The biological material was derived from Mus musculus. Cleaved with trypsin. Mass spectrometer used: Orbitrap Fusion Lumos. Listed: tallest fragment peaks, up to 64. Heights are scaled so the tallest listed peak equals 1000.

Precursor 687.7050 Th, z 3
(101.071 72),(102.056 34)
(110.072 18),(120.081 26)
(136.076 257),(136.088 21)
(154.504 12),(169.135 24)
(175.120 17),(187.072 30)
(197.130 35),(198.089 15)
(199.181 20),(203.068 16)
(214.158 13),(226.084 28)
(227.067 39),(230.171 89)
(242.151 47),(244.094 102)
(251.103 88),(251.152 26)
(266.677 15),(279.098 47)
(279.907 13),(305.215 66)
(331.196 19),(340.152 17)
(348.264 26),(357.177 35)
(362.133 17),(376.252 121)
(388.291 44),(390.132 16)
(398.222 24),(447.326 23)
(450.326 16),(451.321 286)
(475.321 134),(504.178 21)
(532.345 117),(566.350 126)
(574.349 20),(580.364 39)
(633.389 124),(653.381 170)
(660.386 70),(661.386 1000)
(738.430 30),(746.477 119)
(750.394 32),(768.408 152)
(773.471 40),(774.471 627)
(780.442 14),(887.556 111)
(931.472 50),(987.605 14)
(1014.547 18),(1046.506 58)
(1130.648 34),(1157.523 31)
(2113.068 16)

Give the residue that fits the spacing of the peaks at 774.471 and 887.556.
gap=113.085; residue=leucine or isoleucine (L/I); residue mass=113.084

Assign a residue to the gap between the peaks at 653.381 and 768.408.
That is a gap of 115.027, so it matches aspartate (D) (residue mass 115.027).

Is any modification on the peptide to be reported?
Yes, as follows: a TMTpro tag on the N-terminus and a TMTpro tag on K13.

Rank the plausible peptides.
(tmtpro)-AVGEIIQDYDSDK(tmtpro)
Match probability: 0.99
Next best: nothing close

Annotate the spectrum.
imm Q at 101.071, imm E at 102.056, imm Y at 136.076, internal-GE at 187.072, internal-DS at 203.068, internal-IQ at 242.151, internal-QD at 244.094, internal-DY-28 at 251.103, internal-DY at 279.098, cleaved tag at 305.215, internal-IQD at 357.177, b1 at 376.252, a2 at 447.326, y1 at 451.321, b2 at 475.321, b3 at 532.345, y2 at 566.350, a4 at 633.389, y3 at 653.381, b4 at 661.386, a5 at 746.477, y4-18 at 750.394, y4 at 768.408, b5 at 774.471, b6 at 887.556, y5 at 931.472, y6 at 1046.506, b8 at 1130.648, y7-17 at 1157.523

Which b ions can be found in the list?
b1, b2, b3, b4, b5, b6 and b8.

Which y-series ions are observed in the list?
y1, y2, y3, y4, y5 and y6.